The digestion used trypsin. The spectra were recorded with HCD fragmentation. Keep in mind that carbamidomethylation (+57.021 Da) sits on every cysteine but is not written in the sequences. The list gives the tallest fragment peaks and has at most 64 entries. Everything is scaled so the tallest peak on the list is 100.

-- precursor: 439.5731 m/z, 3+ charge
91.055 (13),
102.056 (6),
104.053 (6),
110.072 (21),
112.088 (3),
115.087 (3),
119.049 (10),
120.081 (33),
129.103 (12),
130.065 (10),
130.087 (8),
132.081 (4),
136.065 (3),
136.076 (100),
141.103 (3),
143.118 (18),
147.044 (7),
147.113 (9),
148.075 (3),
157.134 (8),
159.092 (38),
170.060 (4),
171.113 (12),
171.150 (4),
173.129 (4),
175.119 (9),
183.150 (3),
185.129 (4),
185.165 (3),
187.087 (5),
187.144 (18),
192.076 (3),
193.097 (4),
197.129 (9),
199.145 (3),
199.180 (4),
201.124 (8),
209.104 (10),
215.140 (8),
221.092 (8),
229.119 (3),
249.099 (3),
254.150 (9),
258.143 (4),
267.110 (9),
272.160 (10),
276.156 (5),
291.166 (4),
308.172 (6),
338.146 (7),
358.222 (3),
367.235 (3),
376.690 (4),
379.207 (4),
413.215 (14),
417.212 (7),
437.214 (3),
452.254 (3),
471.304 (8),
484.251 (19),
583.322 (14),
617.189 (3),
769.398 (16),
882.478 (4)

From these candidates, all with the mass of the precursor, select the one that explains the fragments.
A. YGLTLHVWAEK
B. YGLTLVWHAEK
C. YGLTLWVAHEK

C (YGLTLWVAHEK). b and y ion matches: 5 for A, 6 for B and 8 for C.

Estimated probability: 0.99
Fragment annotation:
| m/z | ion |
|---|---|
| 147.113 | y1 |
| 276.156 | y2 |
| 413.215 | y3 |
| 484.251 | y4 |
| 583.322 | y5 |
| 769.398 | y6 |
| 882.478 | y7 |
| 221.092 | b2 |
| 129.103 | y1-18 |
| 130.087 | y1-17 |
| 258.143 | y2-18 |
| 376.690 | y6-17^2 |
| 417.212 | b4-18 |
| 193.097 | a2 |
| 143.118 | int GL-28 |
| 171.113 | int GL |
| 187.144 | int LT-28 |
| 197.129 | int LT-18 |
| 209.104 | int AH |
| 215.140 | int LT |
| 249.099 | int HE-18 |
| 254.150 | int GLT-18 |
| 267.110 | int HE |
| 272.160 | int GLT |
| 308.172 | int VAH |
| 338.146 | int AHE |
| 437.214 | int VAHE |
| 102.056 | imm E |
| 110.072 | imm H |
| 136.076 | imm Y |
| 159.092 | imm W |